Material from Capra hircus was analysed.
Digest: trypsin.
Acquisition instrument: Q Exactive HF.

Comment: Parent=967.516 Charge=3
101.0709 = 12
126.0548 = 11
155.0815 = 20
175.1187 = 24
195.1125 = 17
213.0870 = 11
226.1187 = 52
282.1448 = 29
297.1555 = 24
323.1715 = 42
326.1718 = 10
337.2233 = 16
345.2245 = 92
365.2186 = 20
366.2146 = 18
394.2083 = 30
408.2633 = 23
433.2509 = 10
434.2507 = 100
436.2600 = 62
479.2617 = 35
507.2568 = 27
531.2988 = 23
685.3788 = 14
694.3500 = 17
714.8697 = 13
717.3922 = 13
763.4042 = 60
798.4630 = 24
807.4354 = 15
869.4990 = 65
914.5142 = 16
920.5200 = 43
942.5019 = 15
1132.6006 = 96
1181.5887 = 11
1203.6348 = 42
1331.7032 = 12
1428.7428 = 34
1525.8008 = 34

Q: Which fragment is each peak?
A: immonium Q = 101.0709; internal-PG = 155.0815; y1 = 175.1187; internal-PP = 195.1125; internal-PD = 213.0870; internal-PQ = 226.1187; internal-PPS = 282.1448; internal-PQA = 297.1555; internal-PPQ = 323.1715; internal-PDL = 326.1718; y3 = 345.2245; internal-PPGL = 365.2186; internal-APPQ = 394.2083; b1 = 434.2507; internal-PPSPGA = 507.2568; b4 = 685.3788; y6 = 694.3500; y13^2 = 714.8697; y14^2 = 763.4042; b5 = 798.4630; y7 = 807.4354; b6 = 869.4990; y8 = 920.5200; y10 = 1132.6006; y11 = 1203.6348; y12 = 1331.7032; y13 = 1428.7428; y14 = 1525.8008

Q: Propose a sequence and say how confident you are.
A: [+304.2054]-EPPGLAPPSPGAPPQAPDLLYADGLR
How sure: very high

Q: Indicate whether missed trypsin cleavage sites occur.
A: None were missed.

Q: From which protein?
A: procollagen-proline 3-dioxygenase (P3H3, A0A452DMK5), residues 21 to 46 (not unique: other genes encoding it, 3).

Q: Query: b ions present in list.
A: b1, b4, b5 and b6.